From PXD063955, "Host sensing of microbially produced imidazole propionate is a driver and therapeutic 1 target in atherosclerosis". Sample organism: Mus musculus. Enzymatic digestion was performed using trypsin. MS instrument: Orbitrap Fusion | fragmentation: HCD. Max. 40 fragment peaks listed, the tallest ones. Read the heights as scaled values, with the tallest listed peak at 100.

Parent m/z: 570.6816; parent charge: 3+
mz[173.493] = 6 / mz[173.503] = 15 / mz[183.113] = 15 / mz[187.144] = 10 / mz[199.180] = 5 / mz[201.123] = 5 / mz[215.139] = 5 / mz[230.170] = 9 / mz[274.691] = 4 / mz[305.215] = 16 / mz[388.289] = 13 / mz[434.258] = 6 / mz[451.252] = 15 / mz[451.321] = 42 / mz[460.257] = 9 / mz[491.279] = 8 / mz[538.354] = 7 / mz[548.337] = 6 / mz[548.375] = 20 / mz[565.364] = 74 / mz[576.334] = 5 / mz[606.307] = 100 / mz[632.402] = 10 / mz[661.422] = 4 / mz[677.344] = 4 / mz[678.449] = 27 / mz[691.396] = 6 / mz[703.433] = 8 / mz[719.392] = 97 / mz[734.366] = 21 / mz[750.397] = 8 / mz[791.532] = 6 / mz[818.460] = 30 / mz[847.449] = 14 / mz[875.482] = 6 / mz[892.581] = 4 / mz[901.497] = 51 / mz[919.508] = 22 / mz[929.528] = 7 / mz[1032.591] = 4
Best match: (+304.21)-EGDIVTLINK(+304.21) (very strong, 99%)
Intensity explained: 74%
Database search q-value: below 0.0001
Protein's organism: Mus musculus
Residues whose order the peaks leave open: none
Identified fragments:
  183.11 internal VT-H2O
  187.14 internal TL-CO
  201.12 internal VT
  215.14 internal TL
  305.22 intact tag
  434.26 b(1)
  451.32 y(1)
  491.28 b(2)
  548.34 y(2)-NH3
  565.36 y(2)
  606.31 b(3)
  661.42 y(3)-NH3
  678.45 y(3)
  691.40 a(4)
  719.39 b(4)
  791.53 y(4)
  818.46 b(5)
  892.58 y(5)
  901.50 b(6)-H2O
  919.51 b(6)
  1032.59 b(7)